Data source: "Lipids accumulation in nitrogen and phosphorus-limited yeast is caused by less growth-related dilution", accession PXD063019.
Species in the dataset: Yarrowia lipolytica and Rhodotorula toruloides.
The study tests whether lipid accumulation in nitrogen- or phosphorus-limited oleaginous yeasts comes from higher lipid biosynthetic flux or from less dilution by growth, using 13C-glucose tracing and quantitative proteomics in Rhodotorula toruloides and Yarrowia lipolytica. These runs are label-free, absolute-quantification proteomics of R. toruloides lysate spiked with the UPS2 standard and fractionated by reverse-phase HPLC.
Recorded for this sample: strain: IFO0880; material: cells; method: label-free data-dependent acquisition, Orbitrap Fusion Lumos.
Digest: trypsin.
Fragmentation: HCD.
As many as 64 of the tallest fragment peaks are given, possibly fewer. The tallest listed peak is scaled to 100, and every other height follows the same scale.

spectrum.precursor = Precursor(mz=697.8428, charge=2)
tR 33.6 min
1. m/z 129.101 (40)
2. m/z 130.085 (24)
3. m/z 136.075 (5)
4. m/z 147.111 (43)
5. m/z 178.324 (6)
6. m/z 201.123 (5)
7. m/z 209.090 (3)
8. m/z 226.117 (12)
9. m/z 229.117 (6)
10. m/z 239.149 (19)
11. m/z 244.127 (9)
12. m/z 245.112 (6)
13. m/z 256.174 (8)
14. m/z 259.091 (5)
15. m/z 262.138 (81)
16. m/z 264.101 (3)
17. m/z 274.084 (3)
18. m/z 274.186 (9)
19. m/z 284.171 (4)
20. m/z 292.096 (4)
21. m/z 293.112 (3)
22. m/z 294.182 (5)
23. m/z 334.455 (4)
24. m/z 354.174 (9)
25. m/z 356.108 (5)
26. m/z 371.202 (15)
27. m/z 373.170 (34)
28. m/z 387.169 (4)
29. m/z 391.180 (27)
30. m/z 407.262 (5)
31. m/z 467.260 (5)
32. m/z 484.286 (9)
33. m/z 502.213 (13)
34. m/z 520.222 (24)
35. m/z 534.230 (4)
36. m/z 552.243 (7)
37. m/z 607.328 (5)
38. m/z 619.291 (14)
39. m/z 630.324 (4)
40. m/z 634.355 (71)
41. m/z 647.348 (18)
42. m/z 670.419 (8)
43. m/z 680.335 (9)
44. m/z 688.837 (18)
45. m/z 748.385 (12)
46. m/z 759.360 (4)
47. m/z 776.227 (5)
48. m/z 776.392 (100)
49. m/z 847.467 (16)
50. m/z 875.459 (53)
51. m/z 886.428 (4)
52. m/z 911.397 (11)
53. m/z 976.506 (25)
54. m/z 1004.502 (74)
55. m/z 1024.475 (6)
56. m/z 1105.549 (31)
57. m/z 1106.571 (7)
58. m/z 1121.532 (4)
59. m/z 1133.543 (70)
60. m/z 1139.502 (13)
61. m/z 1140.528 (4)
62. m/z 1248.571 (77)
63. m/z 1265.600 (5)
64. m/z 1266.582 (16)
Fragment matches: 129.10 y1-H2O, 130.09 y1-NH3, 136.08 Imm-Y, 147.11 y1, 201.12 int. DI-CO, 229.12 int. DI, 239.15 b2-NH3, 244.13 y2-H2O, 245.11 y2-NH3, 256.17 b2, 259.09 int. EE, 262.14 y2, 293.11 int. YE, 354.17 b3-NH3, 371.20 b3, 373.17 y3-H2O, 391.18 y3, 467.26 b4-NH3, 484.29 b4, 502.21 y4-H2O, 520.22 y4, 619.29 y5, 630.32 b5-NH3, 647.35 b5, 688.84 precursor-H2O++, 759.36 b6-NH3, 776.39 b6, 847.47 a7, 875.46 b7, 911.40 y7, 976.51 a8, 1004.50 b8, 1024.48 y8, 1105.55 a9, 1133.54 b9, 1139.50 y9, 1248.57 b10
Hits:
1) VRDIYEVEEDK, 0.99
Modified residues: none | Molecular formula: C60H95N15O23 | Calculated mass: 1393.6725 Da | Precursor error: -1.1 ppm | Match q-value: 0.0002 | Order not fixed by the main ion series: V1-R2